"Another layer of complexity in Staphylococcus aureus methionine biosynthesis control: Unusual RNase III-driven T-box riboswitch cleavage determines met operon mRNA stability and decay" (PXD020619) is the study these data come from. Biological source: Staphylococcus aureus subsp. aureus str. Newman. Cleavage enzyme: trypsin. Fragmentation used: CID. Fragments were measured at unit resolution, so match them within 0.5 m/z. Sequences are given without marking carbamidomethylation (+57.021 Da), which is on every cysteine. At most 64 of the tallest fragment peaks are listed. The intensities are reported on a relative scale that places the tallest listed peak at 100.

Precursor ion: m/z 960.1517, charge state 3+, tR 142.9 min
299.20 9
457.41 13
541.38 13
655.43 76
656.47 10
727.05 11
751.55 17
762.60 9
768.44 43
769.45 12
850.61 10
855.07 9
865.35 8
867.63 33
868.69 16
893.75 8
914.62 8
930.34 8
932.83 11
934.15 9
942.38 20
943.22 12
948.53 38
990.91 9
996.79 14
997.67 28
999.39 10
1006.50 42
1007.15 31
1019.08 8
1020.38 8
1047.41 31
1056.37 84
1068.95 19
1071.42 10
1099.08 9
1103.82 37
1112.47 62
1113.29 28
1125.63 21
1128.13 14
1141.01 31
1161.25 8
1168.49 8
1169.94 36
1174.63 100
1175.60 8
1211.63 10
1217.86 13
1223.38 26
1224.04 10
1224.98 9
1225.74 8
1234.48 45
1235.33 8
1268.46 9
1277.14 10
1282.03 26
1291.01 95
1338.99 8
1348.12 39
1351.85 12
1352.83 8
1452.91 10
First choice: IGMISEIVHLEETATEEEVLNELNR[Label:13C(6)15N(4)]
Assignment confidence: 99%
Not ruled out: nothing close
Modifications: a heavy SILAC label on R25; Molecular formula: C116[13C]6H202N28[15N]4O45S; Calculated mass: 2877.4305 Da; Mass error: +1.0 ppm; Share of listed intensity explained: 58%; Bonds covered: 13 of 24; Species: Staphylococcus aureus; Neutral mass: 2877.433 Da
Peaks accounted for:
m/z 299.20: y2
m/z 541.38: y4
m/z 655.43: y5
m/z 656.47: y5 isotope
m/z 727.05: b13^2
m/z 751.55: y6-NH3
m/z 762.60: b14^2
m/z 768.44: y6
m/z 769.45: y6 isotope
m/z 850.61: y7-NH3
m/z 867.63: y7
m/z 868.69: y7 isotope
m/z 893.75: y15^2
m/z 942.38: b17^2
m/z 996.79: y8
m/z 997.67: b18-H2O^2
m/z 1006.50: b18^2
m/z 1056.37: b19^2
m/z 1103.82: b20-H2O^2
m/z 1112.47: b20^2
m/z 1125.63: y9
m/z 1169.94: b21^2
m/z 1234.48: b22^2
m/z 1291.01: b23^2
m/z 1348.12: b24^2
m/z 1351.85: b12
m/z 1352.83: b12 isotope
m/z 1452.91: b13